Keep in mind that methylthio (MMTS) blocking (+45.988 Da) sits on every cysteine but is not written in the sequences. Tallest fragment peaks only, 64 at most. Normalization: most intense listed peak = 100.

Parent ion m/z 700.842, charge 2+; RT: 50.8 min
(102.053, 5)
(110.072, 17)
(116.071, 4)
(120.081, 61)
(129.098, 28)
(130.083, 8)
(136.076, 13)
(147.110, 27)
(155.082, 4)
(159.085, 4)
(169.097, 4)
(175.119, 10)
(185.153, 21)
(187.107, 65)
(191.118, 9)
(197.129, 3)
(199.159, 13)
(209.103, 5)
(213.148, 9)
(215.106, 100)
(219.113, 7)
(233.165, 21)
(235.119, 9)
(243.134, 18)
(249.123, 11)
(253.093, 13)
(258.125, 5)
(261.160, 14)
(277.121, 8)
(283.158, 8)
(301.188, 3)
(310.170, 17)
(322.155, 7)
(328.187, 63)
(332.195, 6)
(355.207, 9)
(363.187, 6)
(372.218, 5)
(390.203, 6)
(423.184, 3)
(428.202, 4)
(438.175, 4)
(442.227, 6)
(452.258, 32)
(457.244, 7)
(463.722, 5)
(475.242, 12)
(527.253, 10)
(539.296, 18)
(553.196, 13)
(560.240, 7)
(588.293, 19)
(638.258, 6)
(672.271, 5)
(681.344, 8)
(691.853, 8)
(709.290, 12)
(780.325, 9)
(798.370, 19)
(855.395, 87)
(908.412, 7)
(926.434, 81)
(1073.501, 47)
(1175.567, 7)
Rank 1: DVLFAGGSDSPHAK
Confidence: 99%
Alternatives: none close
PTMs: none; Explained intensity: 68%; Backbone bonds with an ion: 9 of 13; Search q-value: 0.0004; Observed mass: 1399.669 Da; Residues the ladder does not order: D1-V2, G7-D9, H12-A13
Matched peaks: y1 = 147.110, y3 = 355.207, y4 = 452.258, y5 = 539.296, y8 = 798.370, y9 = 855.395, y9++ = 428.202, y10 = 926.434, y10++ = 463.722, y11 = 1073.501, b2 = 215.106, b3 = 328.187, y10-H2O = 908.412, b3-H2O = 310.170, b4-H2O = 457.244, a2 = 187.107, int. FA-CO = 191.118, int. HA = 209.103, int. FA = 219.113, int. LF-CO = 233.165, int. PH = 235.119, int. LF = 261.160, int. LFA = 332.195, immonium H = 110.072, immonium F = 120.081

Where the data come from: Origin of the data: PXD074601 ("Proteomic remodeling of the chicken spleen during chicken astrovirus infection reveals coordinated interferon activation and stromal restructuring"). The sample is from Gallus gallus. Spleen homogenized in SDS buffer, FASP digestion with trypsin/LysC after TCEP reduction and MMTS alkylation; nanoAcquity UPLC RP-18 160 min gradient, Q Exactive, data-dependent top-12 MS/MS, label-free quantification. Recorded for this sample: strain: specific-pathogen-free White Leghorn; material: spleen; time: 4 days post-infection. Digestion: trypsin. Acquired on Q Exactive.